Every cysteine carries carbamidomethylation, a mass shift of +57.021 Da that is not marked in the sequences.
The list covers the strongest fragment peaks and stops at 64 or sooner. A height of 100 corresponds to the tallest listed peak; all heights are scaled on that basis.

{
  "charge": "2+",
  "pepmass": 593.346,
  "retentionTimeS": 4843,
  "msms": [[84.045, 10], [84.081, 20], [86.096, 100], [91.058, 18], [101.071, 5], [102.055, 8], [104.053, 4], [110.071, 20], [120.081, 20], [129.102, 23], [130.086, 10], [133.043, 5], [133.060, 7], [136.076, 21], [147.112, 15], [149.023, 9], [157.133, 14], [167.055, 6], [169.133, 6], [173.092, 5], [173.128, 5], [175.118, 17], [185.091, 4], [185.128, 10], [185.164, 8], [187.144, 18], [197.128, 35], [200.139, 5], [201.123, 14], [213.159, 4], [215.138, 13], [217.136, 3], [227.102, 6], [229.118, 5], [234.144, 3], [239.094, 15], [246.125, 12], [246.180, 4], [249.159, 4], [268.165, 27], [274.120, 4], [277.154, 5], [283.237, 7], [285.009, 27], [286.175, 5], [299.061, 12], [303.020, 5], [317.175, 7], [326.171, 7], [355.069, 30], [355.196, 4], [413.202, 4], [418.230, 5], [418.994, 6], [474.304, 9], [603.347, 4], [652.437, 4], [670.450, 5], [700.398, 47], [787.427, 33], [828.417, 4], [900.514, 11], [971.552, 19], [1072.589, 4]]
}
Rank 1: LTALSPEVISR
Chance of being right: 99%
Calculated mass: 1184.6765 Da; Share of listed intensity explained: 55%; Cleavages seen: 8 of 10; Organism: Schistosoma mansoni; Measured neutral mass: 1184.677 Da
Peak identities:
  175.118 y1
  474.304 y4
  603.347 y5
  700.398 y6
  787.427 y7
  900.514 y8
  971.552 y9
  1072.589 y10
  215.138 b2
  286.175 b3
  197.128 b2-H2O
  268.165 b3-H2O
  187.144 a2
  157.133 int(AL-CO)
  173.092 int(TA)
  173.128 int(LS-CO)
  185.091 int(SP)
  185.128 int(AL)
  185.164 int(VI-CO)
  201.123 int(LS)
  213.159 int(VI)
  227.102 int(PE)
  229.118 int(EV)
  326.171 int(PEV)
  413.202 int(SPEV)
  84.045 imm E-H2O
  86.096 imm L/I
  102.055 imm E

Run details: The sample originates from Schistosoma mansoni. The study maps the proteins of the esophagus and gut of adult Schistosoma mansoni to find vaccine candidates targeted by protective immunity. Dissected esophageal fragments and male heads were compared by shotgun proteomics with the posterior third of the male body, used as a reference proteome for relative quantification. Recorded for this sample: material: male head; time: adult, 45 days after mouse infection; sex: male. The digestion used trypsin.